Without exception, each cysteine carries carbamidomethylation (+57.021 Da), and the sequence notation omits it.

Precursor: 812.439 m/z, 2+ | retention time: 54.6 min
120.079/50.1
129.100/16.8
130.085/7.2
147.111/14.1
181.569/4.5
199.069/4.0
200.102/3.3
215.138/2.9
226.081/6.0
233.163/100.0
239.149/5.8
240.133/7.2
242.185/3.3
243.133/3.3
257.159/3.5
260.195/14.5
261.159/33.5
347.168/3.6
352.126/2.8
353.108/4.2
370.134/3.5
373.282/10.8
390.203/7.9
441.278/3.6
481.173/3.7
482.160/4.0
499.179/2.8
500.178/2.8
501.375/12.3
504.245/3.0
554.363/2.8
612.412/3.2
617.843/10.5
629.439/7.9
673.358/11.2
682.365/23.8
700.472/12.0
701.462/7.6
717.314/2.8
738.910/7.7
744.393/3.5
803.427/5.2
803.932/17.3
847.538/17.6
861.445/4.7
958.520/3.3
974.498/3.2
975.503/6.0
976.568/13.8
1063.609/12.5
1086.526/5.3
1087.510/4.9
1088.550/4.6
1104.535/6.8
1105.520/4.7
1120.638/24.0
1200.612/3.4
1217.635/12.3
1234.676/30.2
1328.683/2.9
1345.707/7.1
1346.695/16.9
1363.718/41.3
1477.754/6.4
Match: FIENGSEFAQKLLK
Confidence: very high, 99%
Also possible: none
Modified residues: none
Explained intensity: 83%
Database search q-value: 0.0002
Source protein: Extracellular glycoprotein lacritin (LACRT, Q9GZZ8)
Residues: 116-129
Taxon: Homo sapiens
Observed mass: 1622.863 Da
Peak identities: 120.079 F immonium | 129.100 y1-18 | 130.085 y1-17 | 147.111 y1 | 200.102 internal-AQ | 215.138 internal-IE-28 | 233.163 a2 | 242.185 y2-18 | 243.133 internal-IE | 257.159 internal-QK | 260.195 y2 | 261.159 b2 | 347.168 internal-FAQ | 373.282 y3 | 390.203 b3 | 441.278 internal-AQKL | 501.375 y4 | 504.245 b4 | 612.412 y5-17 | 617.843 y11^2+ | 629.439 y5 | 673.358 y12-18^2+ | 682.365 y12^2+ | 700.472 y6 | 738.910 y13^2+ | 803.427 precursor-18^2+ | 803.932 precursor-17^2+ | 847.538 y7 | 976.568 y8 | 1063.609 y9 | 1120.638 y10 | 1217.635 y11-17 | 1234.676 y11 | 1345.707 y12-18 | 1346.695 b12-18 | 1363.718 y12 | 1477.754 b13

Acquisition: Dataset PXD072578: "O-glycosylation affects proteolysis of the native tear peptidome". Origin (species): Homo sapiens. Conditions of this sample: material: tear fluid; extract: endogenous peptides (10 kDa filtrate). These are peptides measured without any protease digest. The spectra come from Orbitrap Eclipse, and fragmentation was by HCD.